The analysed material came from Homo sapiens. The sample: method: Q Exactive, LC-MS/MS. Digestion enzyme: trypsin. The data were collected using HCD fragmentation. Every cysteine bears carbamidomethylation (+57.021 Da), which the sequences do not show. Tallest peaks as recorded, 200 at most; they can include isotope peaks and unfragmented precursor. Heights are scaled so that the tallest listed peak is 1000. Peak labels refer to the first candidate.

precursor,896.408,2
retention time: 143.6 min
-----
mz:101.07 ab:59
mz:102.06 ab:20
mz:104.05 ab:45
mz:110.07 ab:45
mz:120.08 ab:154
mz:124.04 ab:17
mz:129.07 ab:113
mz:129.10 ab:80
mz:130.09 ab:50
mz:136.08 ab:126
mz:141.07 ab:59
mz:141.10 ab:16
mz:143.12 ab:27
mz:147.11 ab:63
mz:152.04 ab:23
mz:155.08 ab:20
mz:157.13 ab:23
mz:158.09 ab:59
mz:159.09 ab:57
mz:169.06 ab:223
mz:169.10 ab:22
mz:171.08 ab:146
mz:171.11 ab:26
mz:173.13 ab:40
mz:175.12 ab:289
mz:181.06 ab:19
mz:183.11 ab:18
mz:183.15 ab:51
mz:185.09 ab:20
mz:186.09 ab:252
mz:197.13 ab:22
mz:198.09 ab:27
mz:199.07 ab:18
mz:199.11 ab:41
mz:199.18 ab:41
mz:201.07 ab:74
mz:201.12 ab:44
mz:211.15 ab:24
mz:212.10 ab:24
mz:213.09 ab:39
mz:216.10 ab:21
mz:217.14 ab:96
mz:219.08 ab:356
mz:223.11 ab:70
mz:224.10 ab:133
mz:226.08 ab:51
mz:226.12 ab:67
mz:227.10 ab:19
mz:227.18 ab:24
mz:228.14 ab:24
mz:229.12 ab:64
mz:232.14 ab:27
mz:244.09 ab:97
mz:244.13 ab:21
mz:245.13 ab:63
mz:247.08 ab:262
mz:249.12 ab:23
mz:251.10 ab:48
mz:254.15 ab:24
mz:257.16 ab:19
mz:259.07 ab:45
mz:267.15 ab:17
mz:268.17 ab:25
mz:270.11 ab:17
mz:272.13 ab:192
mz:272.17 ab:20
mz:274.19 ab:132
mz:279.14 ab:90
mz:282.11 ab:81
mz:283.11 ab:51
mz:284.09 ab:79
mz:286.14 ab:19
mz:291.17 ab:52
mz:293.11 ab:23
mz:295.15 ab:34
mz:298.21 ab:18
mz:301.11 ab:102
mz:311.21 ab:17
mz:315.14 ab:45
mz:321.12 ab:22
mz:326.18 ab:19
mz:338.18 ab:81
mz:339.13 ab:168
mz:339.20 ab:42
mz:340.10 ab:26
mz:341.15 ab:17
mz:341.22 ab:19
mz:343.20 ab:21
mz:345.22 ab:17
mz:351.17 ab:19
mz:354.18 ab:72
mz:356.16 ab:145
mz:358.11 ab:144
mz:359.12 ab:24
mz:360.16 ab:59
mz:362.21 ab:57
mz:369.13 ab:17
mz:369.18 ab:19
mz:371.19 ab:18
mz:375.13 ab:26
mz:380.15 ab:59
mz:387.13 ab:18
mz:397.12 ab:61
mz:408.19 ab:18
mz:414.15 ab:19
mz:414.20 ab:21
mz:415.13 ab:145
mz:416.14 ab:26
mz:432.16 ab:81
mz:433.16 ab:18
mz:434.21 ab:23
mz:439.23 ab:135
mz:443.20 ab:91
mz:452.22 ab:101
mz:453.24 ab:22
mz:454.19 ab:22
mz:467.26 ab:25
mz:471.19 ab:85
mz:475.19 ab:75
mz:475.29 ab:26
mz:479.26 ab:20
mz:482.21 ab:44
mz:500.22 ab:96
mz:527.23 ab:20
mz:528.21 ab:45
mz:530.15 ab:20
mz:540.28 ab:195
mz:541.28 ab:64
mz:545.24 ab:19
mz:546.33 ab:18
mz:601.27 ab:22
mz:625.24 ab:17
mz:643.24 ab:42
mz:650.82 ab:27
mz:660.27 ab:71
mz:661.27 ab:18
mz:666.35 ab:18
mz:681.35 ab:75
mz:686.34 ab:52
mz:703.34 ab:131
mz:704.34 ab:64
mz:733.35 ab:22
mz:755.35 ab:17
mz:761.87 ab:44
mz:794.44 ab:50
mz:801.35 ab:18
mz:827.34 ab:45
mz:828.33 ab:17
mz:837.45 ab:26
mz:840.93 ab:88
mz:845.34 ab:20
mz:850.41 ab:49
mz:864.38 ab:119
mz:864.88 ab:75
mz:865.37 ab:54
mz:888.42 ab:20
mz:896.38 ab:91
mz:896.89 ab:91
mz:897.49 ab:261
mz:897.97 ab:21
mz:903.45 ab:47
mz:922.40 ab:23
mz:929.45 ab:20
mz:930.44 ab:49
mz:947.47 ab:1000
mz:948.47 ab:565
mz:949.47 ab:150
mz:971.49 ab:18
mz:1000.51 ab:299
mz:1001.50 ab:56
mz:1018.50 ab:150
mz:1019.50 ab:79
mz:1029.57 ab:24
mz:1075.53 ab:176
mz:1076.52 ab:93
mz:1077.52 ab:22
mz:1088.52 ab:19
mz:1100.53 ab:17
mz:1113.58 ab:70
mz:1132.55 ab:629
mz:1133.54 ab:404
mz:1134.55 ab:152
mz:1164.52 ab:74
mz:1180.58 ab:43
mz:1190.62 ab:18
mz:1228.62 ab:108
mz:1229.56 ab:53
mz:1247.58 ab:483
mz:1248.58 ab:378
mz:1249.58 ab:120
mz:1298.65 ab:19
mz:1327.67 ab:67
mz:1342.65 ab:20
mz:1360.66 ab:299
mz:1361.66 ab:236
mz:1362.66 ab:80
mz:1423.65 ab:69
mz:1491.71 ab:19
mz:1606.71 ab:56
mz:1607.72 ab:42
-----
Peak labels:
- y1, 175.12
- y2, 338.18
- y3, 439.23
- y4, 540.28
- y5, 703.34
- y6, 850.41
- y7, 947.47
- y8, 1018.50
- y9, 1075.53
- y10, 1132.55
- y11, 1247.58
- y12, 1360.66
- y13, 1491.71
- b2, 186.09
- b3, 301.11
- b4, 432.16
- b5, 545.24
- b6, 660.27
- y7-H2O, 929.45
- y7-NH3, 930.44
- y11-H2O, 1229.56
- y12-H2O, 1342.65
- b2-NH3, 169.06
- b3-H2O, 283.11
- b3-NH3, 284.09
- b4-H2O, 414.15
- b4-NH3, 415.13
- b5-H2O, 527.23
- b5-NH3, 528.21
- b6-NH3, 643.24
- b9-H2O, 827.34
- a2, 158.09
- internal-GA, 129.07
- internal-AP-CO, 141.10
- internal-AP, 169.10
- internal-LD-CO, 201.12
- internal-QN(deam)-CO, 216.10
- internal-PF-CO, 217.14
- internal-N(deam)M-CO, 219.08
- internal-GAP, 226.12
- internal-LD, 229.12
- internal-QN(deam), 244.09
- internal-PF, 245.13
- internal-N(deam)M, 247.08
- internal-LDG, 286.14
- internal-N(deam)ML, 360.16
- internal-QN(deam)M, 375.13
- internal-PFY, 408.19
- internal-N(deam)MLD, 475.19
- immonium Q, 101.07
- immonium M, 104.05
- immonium F, 120.08
- immonium Y, 136.08
- b4 iso1, 433.16
- y4 iso1, 541.28
- b6 iso1, 661.27
- y5 iso1, 704.34
- y7 iso1, 948.47
- y7 iso2, 949.47
- y8 iso1, 1019.50
- y10 iso1, 1133.54
- y10 iso2, 1134.55
- y11 iso1, 1248.58
- y11 iso2, 1249.58
- y12 iso1, 1361.66
- y12 iso2, 1362.66
ID: GQN(deam)MLDGGAPFYTTYR
Confidence in the match: firm
Lower-ranked matches: none
Monoisotopic mass: 1790.7934 Da
Explained intensity: 59%
Protein match: Alpha-methylacyl-CoA racemase (AMACR, Q9UHK6)
Location: 209-224
Species: Homo sapiens
Neutral mass: 1790.801 Da
Residues the ladder does not order: G1-Q2